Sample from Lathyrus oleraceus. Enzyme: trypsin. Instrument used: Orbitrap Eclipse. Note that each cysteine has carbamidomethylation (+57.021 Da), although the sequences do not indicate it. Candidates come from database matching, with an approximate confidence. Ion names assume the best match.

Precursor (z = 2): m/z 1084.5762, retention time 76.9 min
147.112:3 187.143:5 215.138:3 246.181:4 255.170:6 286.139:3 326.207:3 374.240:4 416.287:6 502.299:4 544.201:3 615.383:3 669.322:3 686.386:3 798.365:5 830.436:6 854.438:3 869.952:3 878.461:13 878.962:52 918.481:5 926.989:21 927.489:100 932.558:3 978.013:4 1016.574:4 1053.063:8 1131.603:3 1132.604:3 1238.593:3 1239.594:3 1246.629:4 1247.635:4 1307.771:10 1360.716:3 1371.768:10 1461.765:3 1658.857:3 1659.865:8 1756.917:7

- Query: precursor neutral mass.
  2167.138 Da, obtained as 2 × (m/z − 1.00728).

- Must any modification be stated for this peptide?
  None to report.

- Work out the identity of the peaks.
  147.112: y1 +K | 374.240: y3 +NL | 502.299: y4 +Q | 615.383: y5 +I | 1016.574: y9 | 1131.603: y10 +D | 1246.629: y11 +D | 1658.857: y15 | 878.461: y16 2+ +P | 926.989: y17 2+ +P | 215.138: b2 +TL | 869.952: y16-NH3 2+ | 918.481: y17-NH3 2+ | 187.143: a2 | 1132.604: y10 13C | 1247.635: y11 13C

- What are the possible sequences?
  TLTPPPTTIDDSSVQIQNLK
Estimated confidence: 99%

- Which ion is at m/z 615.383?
  The ion at m/z 615.383 is y5, corresponding to the last 5 residues (IQNLK), charge 1+.

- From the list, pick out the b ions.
  b2.